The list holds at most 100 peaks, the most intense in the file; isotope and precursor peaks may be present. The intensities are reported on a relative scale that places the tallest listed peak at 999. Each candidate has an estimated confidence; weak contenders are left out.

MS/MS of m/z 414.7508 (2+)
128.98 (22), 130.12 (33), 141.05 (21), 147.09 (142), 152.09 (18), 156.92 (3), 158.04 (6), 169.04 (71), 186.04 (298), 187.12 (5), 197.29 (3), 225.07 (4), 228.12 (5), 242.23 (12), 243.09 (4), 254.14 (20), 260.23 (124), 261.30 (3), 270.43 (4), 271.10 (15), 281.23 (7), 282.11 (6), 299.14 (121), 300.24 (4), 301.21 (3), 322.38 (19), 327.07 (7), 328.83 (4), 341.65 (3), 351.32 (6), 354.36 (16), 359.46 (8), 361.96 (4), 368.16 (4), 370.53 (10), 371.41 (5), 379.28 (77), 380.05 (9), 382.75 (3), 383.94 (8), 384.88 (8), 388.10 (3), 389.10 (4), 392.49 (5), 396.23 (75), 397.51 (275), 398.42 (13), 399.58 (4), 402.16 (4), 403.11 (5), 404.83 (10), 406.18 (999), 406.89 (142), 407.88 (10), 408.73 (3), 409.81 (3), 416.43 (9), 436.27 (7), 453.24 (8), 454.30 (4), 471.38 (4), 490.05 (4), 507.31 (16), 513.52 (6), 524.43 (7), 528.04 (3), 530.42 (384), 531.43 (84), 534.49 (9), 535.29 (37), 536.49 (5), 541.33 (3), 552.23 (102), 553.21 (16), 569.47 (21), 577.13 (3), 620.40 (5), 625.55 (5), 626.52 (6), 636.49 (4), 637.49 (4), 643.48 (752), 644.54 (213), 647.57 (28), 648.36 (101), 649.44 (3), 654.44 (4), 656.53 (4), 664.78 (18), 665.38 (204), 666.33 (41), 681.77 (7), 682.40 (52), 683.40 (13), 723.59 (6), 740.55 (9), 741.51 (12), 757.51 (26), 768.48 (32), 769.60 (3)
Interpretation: ANLNGVIK
Probability correct: 95%
Mods: none | Molecular formula: C36H65N11O11 | Monoisotopic mass: 827.4865 Da | Precursor error: +0.7 ppm | Matched intensity: 77% | Cleavages seen: 5 of 7 | Precursor neutral mass: 827.487 Da | Order not fixed by the main ion series: N4-V6
Fragment annotation:
147.09,y1
260.23,y2
530.42,y5
643.48,y6
757.51,y7
379.28,y7++
186.04,b2
299.14,b3
569.47,b6
682.40,b7
130.12,y1-NH3
169.04,b2-NH3
396.23,b4-NH3
552.23,b6-NH3
665.38,b7-NH3
406.18,parent-H2O++
531.43,y5 isotope
553.21,b6-NH3 isotope
644.54,y6 isotope
666.33,b7-NH3 isotope
683.40,b7 isotope

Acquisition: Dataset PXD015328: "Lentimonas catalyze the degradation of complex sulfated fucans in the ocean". Protein cleavage by trypsin. The peptide ions were fragmented by CID; the mass spectrometer was LTQ Orbitrap. Fragment m/z values are accurate only to about 0.5.